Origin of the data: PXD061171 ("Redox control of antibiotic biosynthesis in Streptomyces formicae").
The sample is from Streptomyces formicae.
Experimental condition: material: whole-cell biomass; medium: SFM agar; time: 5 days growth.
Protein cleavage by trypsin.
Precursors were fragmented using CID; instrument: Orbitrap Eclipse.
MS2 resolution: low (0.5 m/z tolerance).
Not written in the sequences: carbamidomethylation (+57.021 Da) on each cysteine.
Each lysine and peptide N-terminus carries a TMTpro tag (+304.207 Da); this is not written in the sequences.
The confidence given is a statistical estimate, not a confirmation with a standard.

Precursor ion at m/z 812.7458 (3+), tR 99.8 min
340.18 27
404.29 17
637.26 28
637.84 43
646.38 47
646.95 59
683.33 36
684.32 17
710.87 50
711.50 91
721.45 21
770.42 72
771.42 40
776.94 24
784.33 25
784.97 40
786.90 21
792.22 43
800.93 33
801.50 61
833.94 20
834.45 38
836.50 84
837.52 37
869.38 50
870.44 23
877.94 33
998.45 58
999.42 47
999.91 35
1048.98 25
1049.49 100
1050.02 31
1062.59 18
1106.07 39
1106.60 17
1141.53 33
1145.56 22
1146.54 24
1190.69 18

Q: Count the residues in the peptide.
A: 19 residues.

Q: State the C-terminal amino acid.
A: Histidine, i.e. H.

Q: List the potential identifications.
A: VLGFDPEQTFEVSDEVLAH (prob. 99%)

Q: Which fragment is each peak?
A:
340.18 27 y(3)+
404.29 17 b(1)+
637.26 28 b(9)-H2O++
637.84 43 unknown
646.38 47 b(9)++
646.95 59 unknown
683.33 36 y(6)+
684.32 17 y(6)+ 13C
710.87 50 b(10)-H2O++
711.50 91 unknown
721.45 21 b(4)+
770.42 72 y(7)+
771.42 40 y(7)+ 13C
776.94 24 unknown
784.33 25 b(11)++
784.97 40 unknown
786.90 21 unknown
792.22 43 unknown
800.93 33 y(14)++
801.50 61 unknown
833.94 20 b(12)++
834.45 38 unknown
836.50 84 b(5)+
837.52 37 b(5)+ 13C
869.38 50 y(8)+
870.44 23 y(8)+ 13C
877.94 33 b(13)++
998.45 58 y(9)+
999.42 47 y(9)+ 13C
999.91 35 b(15)++
1048.98 25 unknown
1049.49 100 b(16)++
1050.02 31 unknown
1062.59 18 b(7)+
1106.07 39 unknown
1106.60 17 unknown
1141.53 33 b(18)++
1145.56 22 y(10)+
1146.54 24 unknown
1190.69 18 b(8)+

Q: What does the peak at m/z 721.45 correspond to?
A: Ion: b(4)+. m/z: 721.45. Corresponds to the first 4 residues (VLGF), charge 1+.

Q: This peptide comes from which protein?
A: Transketolase (KY5_1859, A0A291Q5W8), residues 295 to 313.

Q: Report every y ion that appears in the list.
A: y3, y6, y7, y8, y9, y10 and y14.